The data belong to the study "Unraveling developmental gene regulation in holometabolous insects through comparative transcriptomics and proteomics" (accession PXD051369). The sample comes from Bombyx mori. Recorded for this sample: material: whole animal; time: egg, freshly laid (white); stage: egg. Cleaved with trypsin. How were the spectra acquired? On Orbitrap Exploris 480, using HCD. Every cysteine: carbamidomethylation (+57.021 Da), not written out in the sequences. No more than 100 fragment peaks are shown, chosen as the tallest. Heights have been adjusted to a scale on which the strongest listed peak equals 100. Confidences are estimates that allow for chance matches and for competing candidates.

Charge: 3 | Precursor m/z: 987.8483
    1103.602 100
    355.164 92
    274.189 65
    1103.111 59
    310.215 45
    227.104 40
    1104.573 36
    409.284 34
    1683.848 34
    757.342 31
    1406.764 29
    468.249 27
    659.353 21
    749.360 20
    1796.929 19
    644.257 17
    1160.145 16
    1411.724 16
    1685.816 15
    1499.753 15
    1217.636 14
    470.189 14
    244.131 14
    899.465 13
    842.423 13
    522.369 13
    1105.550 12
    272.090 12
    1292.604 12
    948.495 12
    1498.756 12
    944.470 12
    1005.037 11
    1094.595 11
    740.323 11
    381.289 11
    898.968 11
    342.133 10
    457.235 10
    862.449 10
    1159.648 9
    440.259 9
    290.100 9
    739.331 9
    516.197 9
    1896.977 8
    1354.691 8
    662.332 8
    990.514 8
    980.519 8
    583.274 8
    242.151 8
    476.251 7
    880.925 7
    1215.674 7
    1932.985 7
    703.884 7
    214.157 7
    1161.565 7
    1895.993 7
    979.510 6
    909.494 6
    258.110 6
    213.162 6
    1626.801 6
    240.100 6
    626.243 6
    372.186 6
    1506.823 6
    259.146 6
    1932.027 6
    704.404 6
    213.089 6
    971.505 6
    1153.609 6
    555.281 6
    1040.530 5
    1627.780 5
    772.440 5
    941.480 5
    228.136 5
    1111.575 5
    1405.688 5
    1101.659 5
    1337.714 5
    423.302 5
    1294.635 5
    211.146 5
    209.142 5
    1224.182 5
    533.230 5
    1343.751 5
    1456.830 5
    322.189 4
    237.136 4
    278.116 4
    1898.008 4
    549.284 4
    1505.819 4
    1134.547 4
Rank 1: SSDPEQLPVLVIGQSGHLNQLSWSDVR
Match probability: 0.99
Not ruled out: none close
Calculated monoisotopic mass: 2960.4992 Da | Mass error: +8.1 ppm | Bonds covered: 19 of 26 | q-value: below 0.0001
Peak assignments: b3-H2O = 272.090, y2 = 274.189, b3 = 290.100, internal LPV = 310.215, internal DPE = 342.133, internal PEQ = 355.164, y3-NH3 = 372.186, internal PVLV = 409.284, internal LPVL = 423.302, internal PEQL = 468.249, internal DPEQ = 470.189, y4 = 476.251, b5 = 516.197, internal PVLVI = 522.369, b6-H2O = 626.243, b6 = 644.257, y5 = 662.332, b7-H2O = 739.331, b7-NH3 = 740.323, y6 = 749.360, b7 = 757.342, y15(2+) = 842.423, y7 = 862.449, y16(2+) = 898.968, y16(2+) M+1 = 899.465, y17(2+) = 948.495, y8 = 990.514, y18(2+) = 1005.037, y20-NH3(2+) = 1094.595, y20(2+) = 1103.111, y21(2+) = 1159.648, y21(2+) M+1 = 1160.145, y10 = 1217.636, y11 = 1354.691, y12 = 1411.724, y13 = 1498.756, y13 M+1 = 1499.753, y14 = 1626.801, y15 = 1683.848, y16 = 1796.929, y17 = 1895.993